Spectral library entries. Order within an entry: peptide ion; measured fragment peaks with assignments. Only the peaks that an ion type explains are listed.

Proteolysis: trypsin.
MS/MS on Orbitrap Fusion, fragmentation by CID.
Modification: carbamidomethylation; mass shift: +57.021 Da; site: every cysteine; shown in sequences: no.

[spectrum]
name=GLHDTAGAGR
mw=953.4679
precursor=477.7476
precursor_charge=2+
308.18 (0.364) b3
360.20 (0.236) y4
423.21 (0.266) b4
431.24 (0.294) y5
449.24 (0.063) y9^2+
506.25 (0.034) b5-H2O
524.24 (0.163) b5
532.29 (0.526) y6
595.27 (0.171) b6
647.31 (1.000) y7
723.33 (0.040) b8
784.40 (0.097) y8
Assignment confidence: 99%

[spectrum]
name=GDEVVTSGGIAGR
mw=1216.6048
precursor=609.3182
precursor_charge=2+
473.29 (0.257) y5
482.22 (0.099) b5-H2O
500.23 (0.488) b5
530.31 (0.518) y6
583.26 (0.183) b6-H2O
670.29 (0.125) b7-H2O
688.31 (0.214) b7
718.39 (1.000) y8
817.46 (0.507) y9
915.45 (0.154) b10
916.54 (0.121) y10
986.48 (0.143) b11
Assignment confidence: 99%